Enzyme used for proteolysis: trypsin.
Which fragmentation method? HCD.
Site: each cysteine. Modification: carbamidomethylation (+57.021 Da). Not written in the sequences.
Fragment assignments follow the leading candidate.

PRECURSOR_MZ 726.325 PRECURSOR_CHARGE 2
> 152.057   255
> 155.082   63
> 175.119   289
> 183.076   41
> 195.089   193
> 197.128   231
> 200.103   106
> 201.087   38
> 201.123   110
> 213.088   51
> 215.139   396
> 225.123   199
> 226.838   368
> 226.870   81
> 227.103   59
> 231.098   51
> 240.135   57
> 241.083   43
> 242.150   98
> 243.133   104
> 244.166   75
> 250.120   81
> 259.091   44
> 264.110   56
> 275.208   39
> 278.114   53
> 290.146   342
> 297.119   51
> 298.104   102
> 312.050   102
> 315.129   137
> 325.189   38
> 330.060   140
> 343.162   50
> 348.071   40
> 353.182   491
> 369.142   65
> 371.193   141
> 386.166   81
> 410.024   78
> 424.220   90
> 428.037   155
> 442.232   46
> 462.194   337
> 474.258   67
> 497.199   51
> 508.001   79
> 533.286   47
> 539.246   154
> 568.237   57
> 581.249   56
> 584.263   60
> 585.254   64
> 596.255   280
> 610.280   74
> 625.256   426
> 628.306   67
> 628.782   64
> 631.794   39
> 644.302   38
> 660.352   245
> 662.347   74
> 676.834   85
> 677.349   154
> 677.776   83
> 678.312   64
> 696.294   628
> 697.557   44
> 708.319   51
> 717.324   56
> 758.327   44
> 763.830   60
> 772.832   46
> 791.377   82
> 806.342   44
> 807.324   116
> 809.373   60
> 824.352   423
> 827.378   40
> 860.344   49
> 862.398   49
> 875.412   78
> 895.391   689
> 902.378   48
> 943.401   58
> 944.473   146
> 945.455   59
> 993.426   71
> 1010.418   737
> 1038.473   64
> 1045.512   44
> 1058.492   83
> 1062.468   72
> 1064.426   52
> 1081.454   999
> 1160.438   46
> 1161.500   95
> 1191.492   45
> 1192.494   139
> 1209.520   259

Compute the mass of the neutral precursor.
The calculation (m/z − 1.00728) × 2 returns 1450.635 Da.

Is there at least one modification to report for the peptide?
No, none to report.

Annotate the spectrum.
{"175.119": "y1", "290.146": "y2", "462.194": "y4", "625.256": "y5", "696.294": "y6", "824.352": "y7", "895.391": "y8", "1010.418": "y9", "1081.454": "y10", "1209.520": "y11", "243.133": "b2", "371.193": "b3", "442.232": "b4", "806.342": "y7-H2O", "807.324": "y7-NH3", "497.199": "y9-NH3++", "1064.426": "y10-NH3", "1191.492": "y11-H2O", "1192.494": "y11-NH3", "596.255": "y11-H2O++", "225.123": "b2-H2O", "353.182": "b3-H2O", "424.220": "b4-H2O", "539.246": "b5-H2O", "610.280": "b6-H2O", "809.373": "b8-H2O", "215.139": "a2", "717.324": "precursor-H2O++", "200.103": "internal QA", "242.150": "internal LQ", "315.129": "internal QAD", "386.166": "internal QADA"}

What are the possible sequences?
ELQADAQAYGDDR, probability 0.99

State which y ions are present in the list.
y1, y2, y4, y5, y6, y7, y8, y9, y10 and y11.